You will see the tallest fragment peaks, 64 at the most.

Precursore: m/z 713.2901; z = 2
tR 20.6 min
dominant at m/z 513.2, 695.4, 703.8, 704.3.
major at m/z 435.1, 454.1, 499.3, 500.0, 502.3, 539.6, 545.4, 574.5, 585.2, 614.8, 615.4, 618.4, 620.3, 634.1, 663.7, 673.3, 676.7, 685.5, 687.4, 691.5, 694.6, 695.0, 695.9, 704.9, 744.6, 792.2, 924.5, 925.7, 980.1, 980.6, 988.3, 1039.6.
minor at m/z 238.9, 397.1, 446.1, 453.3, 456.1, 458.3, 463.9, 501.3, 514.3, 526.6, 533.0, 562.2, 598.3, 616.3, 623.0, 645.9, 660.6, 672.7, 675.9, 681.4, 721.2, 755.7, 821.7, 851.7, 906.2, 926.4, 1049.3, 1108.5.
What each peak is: {"446.1": "b4+", "533.0": "b5+", "620.3": "y11++", "634.1": "b6+", "704.3": "precursor-H2O++", "721.2": "y6+", "792.2": "y7+", "980.1": "y9+"}
Ranked matches:
1. DAC[+57.0215]VSTADENESK: probable
Share of listed intensity explained: 16% | Cleavages seen: 5 of 12 | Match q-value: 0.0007 | Protein: PDZ domain-containing protein (AB1Y20_010309, A0AB34K717) | Residues whose order the peaks leave open: D1-A2, C3-V4, D8-K13

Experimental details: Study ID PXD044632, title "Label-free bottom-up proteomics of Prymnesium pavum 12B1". Sample: Prymnesium parvum. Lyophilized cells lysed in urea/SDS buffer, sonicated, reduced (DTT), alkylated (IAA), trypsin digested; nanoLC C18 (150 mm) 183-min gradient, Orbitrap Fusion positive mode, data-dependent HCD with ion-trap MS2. Sample details: strain: 12B1; material: lyophilized cell pellet; extract: tryptic peptides (urea/SDS lysate). The proteins underwent trypsin digestion. Instrument = Orbitrap Fusion; fragmentation = CID. Low-resolution MS/MS; allow 0.5 m/z on fragment masses.